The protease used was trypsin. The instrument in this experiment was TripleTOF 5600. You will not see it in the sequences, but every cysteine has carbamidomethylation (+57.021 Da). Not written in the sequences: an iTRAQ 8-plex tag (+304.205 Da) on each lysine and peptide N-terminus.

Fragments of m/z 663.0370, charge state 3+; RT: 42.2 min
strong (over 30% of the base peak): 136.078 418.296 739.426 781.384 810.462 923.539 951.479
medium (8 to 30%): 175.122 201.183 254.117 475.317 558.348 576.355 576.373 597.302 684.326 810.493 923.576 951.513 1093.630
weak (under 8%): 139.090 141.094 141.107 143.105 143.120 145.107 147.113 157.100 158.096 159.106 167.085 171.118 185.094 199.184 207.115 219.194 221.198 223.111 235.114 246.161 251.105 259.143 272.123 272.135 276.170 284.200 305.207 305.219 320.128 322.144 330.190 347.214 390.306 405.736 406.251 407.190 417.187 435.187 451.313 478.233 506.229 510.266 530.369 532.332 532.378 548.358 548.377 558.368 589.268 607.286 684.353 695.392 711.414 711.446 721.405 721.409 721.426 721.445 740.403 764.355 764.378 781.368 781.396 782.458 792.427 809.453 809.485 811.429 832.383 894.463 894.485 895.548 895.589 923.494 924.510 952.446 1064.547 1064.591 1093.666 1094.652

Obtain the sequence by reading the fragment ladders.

Given a precursor m/z of 663.0370 and a charge of 3+, the neutral mass equals 1986.089 Da.

Reading the y ions from the C-terminus, with water plus a proton (19.018) as the start:
y1 175.122: +156.104 = R
y2 276.170: +101.048 = T
y4 510.266: +234.096 = a gap that may be A + Y, or F + S, or H + P (this step gives no order)
y5 597.302: +87.036 = S
y6 684.326: +87.024 = S
y7 781.384: +97.058 = P
y8 894.463: +113.079 = L/I
y9 951.479: +57.016 = G
Intact peptide (MH+) less the final y ion: 1035.62 = an unassigned stretch

For the b series, read from the N-terminus and start from a proton (1.007):
b1 418.296: +417.289 = L/I with the terminal +304.21
b2 475.317: +57.021 = G
b3 576.373: +101.056 = T
b4 739.426: +163.053 = Y
b5 810.462: +71.036 = A
b6 923.539: +113.077 = L/I

Across the two ladders, b 923.539 to the complement of y 951.479: 113.09 = L/I

Reading, N- to C-terminus: LGTYALLGLPSS(234.096 Da)TR (unresolved stretches are given as masses). Mass does not tell L from I, so L stands for either.

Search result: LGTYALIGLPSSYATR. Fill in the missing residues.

YA weighs 234.100, for the gap of 234.096.
The whole peptide comes to 1986.109 Da, against 1986.089 measured.

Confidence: 99%
Fragment annotation: {"175.122": "y1", "276.170": "y2", "510.266": "y4", "597.302": "y5", "684.326": "y6", "781.384": "y7", "894.463": "y8", "951.479": "y9", "1064.591": "y10", "418.296": "b1", "475.317": "b2", "576.373": "b3", "739.426": "b4", "810.462": "b5", "923.539": "b6", "1093.666": "b8", "259.143": "y2-NH3", "764.355": "y7-NH3", "558.348": "b3-H2O", "721.426": "b4-H2O", "390.306": "a1", "548.377": "a3", "895.548": "a6", "185.094": "PS internal", "272.123": "PSS internal", "435.187": "PSSY internal", "136.078": "immonium Y"}